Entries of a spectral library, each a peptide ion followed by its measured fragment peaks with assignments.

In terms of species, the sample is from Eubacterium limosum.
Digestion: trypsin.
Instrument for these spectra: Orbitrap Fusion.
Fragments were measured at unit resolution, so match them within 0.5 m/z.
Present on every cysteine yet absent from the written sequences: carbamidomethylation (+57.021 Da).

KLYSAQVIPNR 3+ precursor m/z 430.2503
129.1   3
175.1   5 y1
193.7   4
213.2   2
250.2   6
257.2   3
299.7   2
314.2   2
346.3   11 b6++
360.4   2
363.9   3 y6++
376.8   2
381.9   3
386.2   78 y3
387.2   14
388.3   2
391.3   4
394.5   3
395.6   35 b7++
396.4   9
403.6   2
404.4   12
405.3   3
412.1   4
413.2   7
415.1   3
416.7   5
417.4   2
418.1   2
418.8   8
419.8   3
420.8   3
421.5   29
423.4   3
424.2   6
438.4   14
443.4   5
448.2   2
452.4   100 b8++
453.4   5
460.2   2
496.8   2
499.3   11 y4
500.4   3 y4 M+1
502.7   3
523.6   3
529.8   16
535.8   8
536.5   3
539.9   2
563.3   6 b5
578.5   4
598.4   10 y5
599.4   4 y5 M+1
635.9   4
646.3   2
655.5   2
664.5   3
691.4   6 b6
692.4   3 b6 M+1
775.5   5
776.4   2
790.4   19 b7
791.4   8 b7 M+1
Certainty: near certain

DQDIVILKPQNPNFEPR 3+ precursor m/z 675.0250
244.2   4 b2
272.2   2
359.1   11 b3
360.1   1 b3 M+1
380.4   3 y6++
444.3   7 a4
445.2   1
455.2   2
472.3   16 b4
473.2   3 b4 M+1
543.4   1
549.7   12 y9++
550.4   8
553.4   1
554.3   1
571.3   10 b5
572.3   3 b5 M+1
614.1   38 y10++
633.0   2
639.6   2
640.5   1
644.7   3
648.5   6
649.3   16
662.5   1
663.7   3
666.0   3
684.4   4 b6
685.4   1 b6 M+1
727.2   50 y12++
728.1   5
738.6   1
759.5   3 y6
760.4   1 y6 M+1
768.2   1
776.7   100 y13++
777.6   15
779.4   1
780.4   1
797.5   11 b7
798.5   5 b7 M+1
833.3   10 y14++
834.1   2
876.6   1
878.6   1
890.8   27 y15++
891.6   6
925.6   2 b8
926.5   1 b8 M+1
1068.6   1
1098.6   3 y9
1099.5   2 y9 M+1
Certainty: near certain

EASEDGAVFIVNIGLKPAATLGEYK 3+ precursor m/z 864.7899
381.2   2
475.5   2
496.2   3 y4
514.3   3
539.6   3
553.2   2
571.2   7 b6-H2O
572.2   2 b6-H2O M+1
596.2   4
609.5   6
624.4   11 y12++
625.3   3
642.3   16 b7-H2O
643.2   6 b7-H2O M+1
723.4   4
724.5   3
738.2   14 y14++
741.4   14 b8-H2O
742.3   5 b8-H2O M+1
759.4   4 b8
787.7   21 y15++
788.7   4
792.4   4
798.4   8 y23+++
812.5   2
826.9   4
830.3   2
838.4   3
839.3   3
844.0   18 y16++
844.7   15
846.9   2
847.6   3
852.7   4
853.6   18
888.4   4 b9-H2O
917.8   100 y17++
918.6   33
949.6   10 y9
950.6   5 y9 M+1
951.6   9
959.0   2
959.7   3
963.7   2
967.4   58 y18++
968.2   21
974.5   3
980.6   14
981.4   4
1001.5   3 b10-H2O
1002.8   13 y19++
1003.6   4
1031.3   41 y20++
1032.2   13
1070.2   2
1088.9   37 y21++
1089.8   11
1100.7   4
1153.4   9 y22++
1154.1   3
1197.0   18 y23++
1197.8   9
1216.2   2
1359.8   3
Certainty: near certain

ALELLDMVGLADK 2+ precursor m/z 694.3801
262.2   13 y2
314.2   11 b3
333.2   29 y3
363.2   6
427.3   27 b4
446.3   38 y4
450.9   8
494.3   7
503.3   100 y5
504.3   17 y5 M+1
512.4   9 a5
522.4   7 b5-H2O
540.4   49 b5
541.4   7 b5 M+1
602.5   45 y6
603.4   7 y6 M+1
620.4   6
655.4   15 b6
656.5   7 b6 M+1
659.3   12
667.5   23
668.4   6
675.5   6
676.4   7
677.2   7
682.1   6
683.3   6
684.7   8
685.6   33 p-H2O++
712.4   7
718.6   14
733.4   19 y7
734.5   7 y7 M+1
742.5   7
772.5   6
786.4   18 b7
787.4   9 b7 M+1
804.7   9
822.6   6
825.4   6
842.8   10
848.5   96 y8
849.5   34 y8 M+1
867.5   6 b8-H2O
871.3   11
885.5   70 b8
886.5   25 b8 M+1
928.3   13
929.3   6
942.6   38 b9
943.5   15
961.5   52 y9
962.5   20 y9 M+1
985.4   7
1055.6   40 b10
1056.6   16
1074.6   27 y10
1075.6   11 y10 M+1
1126.6   24 b11
1127.6   12 b11 M+1
1203.7   18 y11
1204.6   9 y11 M+1
1241.7   11 b12
1242.7   6 b12 M+1
Certainty: near certain

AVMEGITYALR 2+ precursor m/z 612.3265
200.1   5
249.2   15
257.2   9
261.1   7
277.2   8
288.2   14 y2
302.2   6 b3
356.2   9
359.3   18 y3
403.2   5 a4
431.2   19 b4
460.3   21 a5
461.3   5
464.9   6
473.9   8
488.3   10 b5
518.6   5
522.3   30 y4
523.3   6 y4 M+1
527.5   100 y9++
555.6   5
559.4   6
577.1   15 y10++
577.8   14
585.9   14
586.8   9
597.5   9
601.4   34 b6
603.0   57 p-H2O++
603.9   18
623.4   50 y5
624.4   13 y5 M+1
673.4   11
684.4   5 b7-H2O
702.4   18 b7
703.4   6 b7 M+1
736.5   10 y6
737.5   5 y6 M+1
739.2   5
746.3   5
755.6   6
763.4   7
793.5   42 y7
794.5   17 y7 M+1
817.7   22
818.5   11
847.5   7 b8-H2O
859.5   8
860.5   7
865.4   8 b8
867.6   26
868.6   12
922.6   22 y8
923.5   9 y8 M+1
936.5   12 b9
937.5   5 b9 M+1
946.6   45
947.5   21
948.5   6
1023.7   5
1049.6   8 b10
1050.6   6 b10 M+1
1053.6   23 y9
1054.6   13 y9 M+1
Certainty: near certain